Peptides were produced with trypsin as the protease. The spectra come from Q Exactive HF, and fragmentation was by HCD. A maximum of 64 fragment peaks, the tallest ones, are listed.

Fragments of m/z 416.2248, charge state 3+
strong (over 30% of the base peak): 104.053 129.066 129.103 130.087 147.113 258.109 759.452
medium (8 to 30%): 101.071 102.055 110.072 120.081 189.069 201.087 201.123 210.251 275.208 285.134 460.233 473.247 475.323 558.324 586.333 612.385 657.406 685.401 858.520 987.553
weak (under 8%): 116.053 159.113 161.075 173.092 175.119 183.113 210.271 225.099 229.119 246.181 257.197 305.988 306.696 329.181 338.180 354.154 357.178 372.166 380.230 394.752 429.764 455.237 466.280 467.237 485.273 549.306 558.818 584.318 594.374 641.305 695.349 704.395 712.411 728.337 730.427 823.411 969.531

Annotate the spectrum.
147.113 is y1; 275.208 is y2; 475.323 is y4; 612.385 is y5; 306.696 is y5^2; 759.452 is y6; 380.230 is y6^2; 858.520 is y7; 429.764 is y7^2; 189.069 is b2; 129.103 is y1-18; 130.087 is y1-17; 257.197 is y2-18; 594.374 is y5-18; 549.306 is y10-18^2; 161.075 is a2; 101.071 is int(GA-28); 129.066 is int(GA); 173.092 is int(AE-28); 183.113 is int(SL-18); 201.087 is int(AE); 201.123 is int(SL); 225.099 is int(HS); 229.119 is int(EV); 258.109 is int(GAE); 285.134 is int(FH); 338.180 is int(HSL); 354.154 is int(FHS-18); 357.178 is int(GAEV); 372.166 is int(FHS); 466.280 is int(HSLK); 102.055 is immonium E; 104.053 is immonium M; 110.072 is immonium H; 120.081 is immonium F

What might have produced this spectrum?
MGAEVFHSLKK
How sure: 0.99
Next best: none found

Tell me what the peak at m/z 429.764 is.
Peak m/z 429.764 -> y7^2: the last 7 residues (VFHSLKK), charge 2+.

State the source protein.
Enolase (eno, Q181T5), residues 181 to 191.

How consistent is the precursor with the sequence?
Calc. m/z 416.2253, error -1.1 ppm.